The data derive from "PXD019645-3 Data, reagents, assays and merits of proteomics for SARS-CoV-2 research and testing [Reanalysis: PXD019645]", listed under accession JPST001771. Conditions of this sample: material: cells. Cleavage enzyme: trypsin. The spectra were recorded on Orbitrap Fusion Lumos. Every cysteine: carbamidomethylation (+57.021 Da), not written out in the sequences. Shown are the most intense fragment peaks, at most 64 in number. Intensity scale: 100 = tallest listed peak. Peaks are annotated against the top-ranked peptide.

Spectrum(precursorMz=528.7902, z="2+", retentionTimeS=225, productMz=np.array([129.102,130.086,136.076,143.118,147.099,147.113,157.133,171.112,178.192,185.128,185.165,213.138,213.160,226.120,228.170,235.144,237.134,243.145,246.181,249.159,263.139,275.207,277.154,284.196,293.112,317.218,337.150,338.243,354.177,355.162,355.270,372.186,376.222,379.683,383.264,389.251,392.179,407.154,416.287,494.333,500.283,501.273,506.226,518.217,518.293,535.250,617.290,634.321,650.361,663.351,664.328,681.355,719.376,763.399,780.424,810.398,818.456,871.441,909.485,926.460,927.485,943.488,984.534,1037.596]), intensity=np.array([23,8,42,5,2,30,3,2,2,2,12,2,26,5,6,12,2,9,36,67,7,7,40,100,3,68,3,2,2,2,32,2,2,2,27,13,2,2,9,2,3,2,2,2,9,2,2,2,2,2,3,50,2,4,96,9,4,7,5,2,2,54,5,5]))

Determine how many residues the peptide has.
The peptide is 8 residues long.

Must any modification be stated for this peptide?
None.

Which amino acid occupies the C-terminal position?
It is lysine (K).

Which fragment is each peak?
- 147.113: y1+
- 275.207: y2+
- 389.251: y3+
- 518.293: y4+
- 681.355: y5+
- 780.424: y6+
- 943.488: y7+
- 277.154: b2+
- 376.222: b3+
- 129.102: y1-H2O+
- 130.086: y1-NH3+
- 500.283: y4-H2O+
- 663.351: y5-H2O+
- 664.328: y5-NH3+
- 763.399: y6-NH3+
- 926.460: y7-NH3+
- 249.159: a2+
- 235.144: int YV-CO
- 243.145: int NK
- 263.139: int YV
- 293.112: int YE
- 354.177: int ENK-H2O
- 372.186: int ENK
- 392.179: int VYE
- 407.154: int YEN
- 506.226: int VYEN
- 535.250: int YENK
- 136.076: imm. Y

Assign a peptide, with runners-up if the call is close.
IYVYENKK
Conf.: 0.99